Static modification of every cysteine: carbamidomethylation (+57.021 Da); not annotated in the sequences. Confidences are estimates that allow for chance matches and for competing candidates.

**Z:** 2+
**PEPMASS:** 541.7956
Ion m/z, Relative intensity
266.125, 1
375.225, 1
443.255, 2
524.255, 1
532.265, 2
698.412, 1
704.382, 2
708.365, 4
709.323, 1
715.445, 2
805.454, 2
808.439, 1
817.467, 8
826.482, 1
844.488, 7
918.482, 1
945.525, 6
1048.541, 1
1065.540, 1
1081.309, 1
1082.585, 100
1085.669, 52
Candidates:
#1 HQLK(hib)DVEK: low, 40%
Neutral mass: 1081.577 Da
Peaks accounted for: precursor 1082.585; y6 817.467; y7 945.525; b5 708.365; y5 704.382; b2 266.125; y3 375.225

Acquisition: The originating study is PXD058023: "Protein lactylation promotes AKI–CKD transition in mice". Sample species: Mus musculus. Sample conditions: material: kidney. Protein cleavage by trypsin. Acquisition was done on timsTOF Pro. Fragments with a clear isotope pattern were recalculated as singly charged ions.